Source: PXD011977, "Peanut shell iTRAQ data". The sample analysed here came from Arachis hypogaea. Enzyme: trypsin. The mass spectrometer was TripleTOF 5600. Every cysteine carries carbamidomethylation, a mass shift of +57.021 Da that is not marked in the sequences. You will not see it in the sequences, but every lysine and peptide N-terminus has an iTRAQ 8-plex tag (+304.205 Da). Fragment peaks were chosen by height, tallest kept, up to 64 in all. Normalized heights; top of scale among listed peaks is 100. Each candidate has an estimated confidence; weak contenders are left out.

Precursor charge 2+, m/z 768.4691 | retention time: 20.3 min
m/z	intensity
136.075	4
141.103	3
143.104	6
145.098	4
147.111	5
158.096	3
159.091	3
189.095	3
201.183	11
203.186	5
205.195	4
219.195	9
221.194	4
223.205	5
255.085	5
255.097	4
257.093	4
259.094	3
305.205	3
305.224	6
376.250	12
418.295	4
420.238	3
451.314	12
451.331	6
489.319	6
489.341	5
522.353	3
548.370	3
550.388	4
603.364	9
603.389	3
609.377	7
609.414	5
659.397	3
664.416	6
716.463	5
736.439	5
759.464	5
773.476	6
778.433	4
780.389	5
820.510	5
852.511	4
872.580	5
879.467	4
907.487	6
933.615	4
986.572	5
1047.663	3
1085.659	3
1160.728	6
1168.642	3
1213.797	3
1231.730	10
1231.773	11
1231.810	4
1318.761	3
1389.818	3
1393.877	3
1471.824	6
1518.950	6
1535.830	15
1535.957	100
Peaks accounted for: 451.31 [y1]; 550.39 [y2]; 664.42 [y3]; 820.51 [y5]; 933.62 [y6]; 1047.66 [y7]; 1160.73 [y8]; 376.25 [b1]; 489.34 [b2]; 716.46 [b4]; 773.48 [b5]; 1085.66 [b8]
Plausible peptides:
- ALNLGVNVK	99%
Modifications: only the fixed ones
Calculated monoisotopic mass: 1534.9656 Da
Error: -27.3 ppm
Backbone bonds with an ion: 8 of 8
Stretches of unproven order: none